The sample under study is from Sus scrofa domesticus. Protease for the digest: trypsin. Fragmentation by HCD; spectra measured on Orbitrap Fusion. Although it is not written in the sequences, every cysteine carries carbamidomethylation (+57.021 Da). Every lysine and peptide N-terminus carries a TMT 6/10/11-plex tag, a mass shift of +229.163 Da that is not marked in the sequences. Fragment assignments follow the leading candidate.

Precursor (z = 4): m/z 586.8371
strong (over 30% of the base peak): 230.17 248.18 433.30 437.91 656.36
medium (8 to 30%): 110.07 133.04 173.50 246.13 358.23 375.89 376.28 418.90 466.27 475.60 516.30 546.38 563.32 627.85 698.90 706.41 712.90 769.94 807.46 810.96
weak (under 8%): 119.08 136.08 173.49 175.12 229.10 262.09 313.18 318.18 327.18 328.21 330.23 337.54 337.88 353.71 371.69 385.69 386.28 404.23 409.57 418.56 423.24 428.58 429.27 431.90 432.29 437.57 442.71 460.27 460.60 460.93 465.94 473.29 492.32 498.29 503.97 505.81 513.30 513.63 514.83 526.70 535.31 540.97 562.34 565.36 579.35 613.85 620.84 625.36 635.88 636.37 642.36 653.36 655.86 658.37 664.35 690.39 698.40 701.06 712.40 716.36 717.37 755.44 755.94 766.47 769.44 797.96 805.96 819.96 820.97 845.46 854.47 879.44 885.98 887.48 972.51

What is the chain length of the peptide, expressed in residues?
A total of 15 residues.

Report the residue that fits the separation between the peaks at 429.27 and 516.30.
The separation is 87.03, consistent with serine (S) at residue mass 87.03.

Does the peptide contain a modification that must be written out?
No modification to report.

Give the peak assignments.
433.30: y2
437.91: b8+++
656.36: b8++
230.17: intact tag
712.90: b9++
546.38: y3
375.89: b6+++
706.41: y4
418.90: b7+++
376.28: y1
563.32: b6++
627.85: b7++
810.96: b11-H2O++
807.46: y5
133.04: imm. C(cam)
475.60: b9+++
110.07: imm. H
516.30: b3
358.23: b1
769.94: b10++ isotope
769.44: b10++
505.81: b5++
429.27: b2
337.88: b5+++ isotope
337.54: b5+++
262.09: internal-TC
327.18: b4++
513.63: b10+++ isotope
318.18: b4-H2O++
353.71: y4++
498.29: b3-H2O
513.30: b10+++
653.36: b4
625.36: a4
819.96: b11++
473.29: internal-KD
330.23: a1
404.23: y5++

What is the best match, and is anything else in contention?
#1 QASHKDEGILTCIGK [99%]

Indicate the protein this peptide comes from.
Titin (A0A480SN35), residues 27888 to 27902; number of other genes with the same peptide: 19.

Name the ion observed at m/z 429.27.
The signal at m/z 429.27 corresponds to b2, namely the first 2 residues (QA), charge 1+.